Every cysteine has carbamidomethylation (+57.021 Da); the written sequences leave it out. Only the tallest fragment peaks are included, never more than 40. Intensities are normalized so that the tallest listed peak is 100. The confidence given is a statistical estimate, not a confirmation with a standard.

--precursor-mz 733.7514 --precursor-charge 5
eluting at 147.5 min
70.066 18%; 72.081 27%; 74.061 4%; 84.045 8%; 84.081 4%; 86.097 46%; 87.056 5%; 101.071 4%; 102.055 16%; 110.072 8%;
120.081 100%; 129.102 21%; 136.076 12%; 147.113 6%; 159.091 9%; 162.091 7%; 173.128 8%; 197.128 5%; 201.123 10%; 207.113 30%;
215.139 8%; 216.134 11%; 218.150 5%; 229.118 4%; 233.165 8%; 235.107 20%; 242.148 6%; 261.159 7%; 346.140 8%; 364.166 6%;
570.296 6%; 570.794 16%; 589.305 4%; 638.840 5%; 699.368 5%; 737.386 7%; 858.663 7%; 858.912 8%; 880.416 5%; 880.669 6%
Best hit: FSFLSKPVDENHQQDGDEDSLVSHFYTNPIAK
Conf.: weak, 60%
Precursor neutral mass: 3663.721 Da
Fragment matches:
70.066 Imm-P
72.081 Imm-V
74.061 y1 2+
84.045 Imm-E-H2O
84.081 Imm-K-NH3
86.097 Imm-L/I
87.056 Imm-N
101.071 Imm-Q
102.055 Imm-E
110.072 Imm-H
120.081 Imm-F
129.102 y1-H2O
136.076 Imm-Y
147.113 y1
197.128 int(PV)
201.123 y2-NH3
207.113 a2
216.134 int(SK)
218.150 y2
233.165 int(FL-CO)
235.107 b2
261.159 int(FL)
364.166 b3-H2O
589.305 y10 2+
638.840 y11 2+

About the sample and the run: Organism: Homo sapiens. Protease: trypsin. MS/MS fragmentation: HCD.